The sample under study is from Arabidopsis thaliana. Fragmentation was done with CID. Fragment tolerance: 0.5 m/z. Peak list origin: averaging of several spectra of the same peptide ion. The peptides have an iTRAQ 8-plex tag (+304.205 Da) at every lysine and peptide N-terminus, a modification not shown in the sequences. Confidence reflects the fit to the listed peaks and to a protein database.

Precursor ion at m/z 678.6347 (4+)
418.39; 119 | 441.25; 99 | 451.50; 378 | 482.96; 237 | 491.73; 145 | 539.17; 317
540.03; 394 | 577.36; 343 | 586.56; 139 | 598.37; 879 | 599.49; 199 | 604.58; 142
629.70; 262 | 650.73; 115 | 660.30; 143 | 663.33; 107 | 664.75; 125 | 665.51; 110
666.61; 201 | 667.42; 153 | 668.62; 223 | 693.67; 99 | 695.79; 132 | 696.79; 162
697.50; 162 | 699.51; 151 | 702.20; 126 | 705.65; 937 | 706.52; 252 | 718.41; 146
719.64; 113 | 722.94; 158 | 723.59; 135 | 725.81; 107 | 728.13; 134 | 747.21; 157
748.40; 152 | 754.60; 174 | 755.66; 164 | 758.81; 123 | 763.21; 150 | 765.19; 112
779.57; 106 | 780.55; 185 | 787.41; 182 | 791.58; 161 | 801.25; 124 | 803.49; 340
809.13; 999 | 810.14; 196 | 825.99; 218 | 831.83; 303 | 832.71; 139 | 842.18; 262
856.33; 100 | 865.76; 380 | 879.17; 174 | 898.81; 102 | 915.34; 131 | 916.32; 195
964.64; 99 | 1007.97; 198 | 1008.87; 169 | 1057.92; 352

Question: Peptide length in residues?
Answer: Its length is 15 residues.

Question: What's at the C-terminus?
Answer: It is lysine (K).

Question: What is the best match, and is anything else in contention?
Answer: IWNYTLGDGKEEVFK
Probability correct: 99%

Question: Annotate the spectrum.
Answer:
mz,ion
451.50,y1 +K
598.37,y2 +F
697.50,y3 +V
722.94,y7^2
780.55,y8^2 +D
809.13,y9^2 +G
540.03,y9^3
865.76,y10^2 +L
916.32,y11^2 +T
418.39,b1 +I
718.41,b3 +WN
879.17,b10^2
1007.97,b12^2 +EE
1057.92,b13^2 +V
599.49,y2 13C

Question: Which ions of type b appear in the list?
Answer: b1, b3, b10, b12 and b13.

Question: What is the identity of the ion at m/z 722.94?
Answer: At m/z 722.94: y7^2, corresponding to the last 7 residues (GKEEVFK), charge 2+.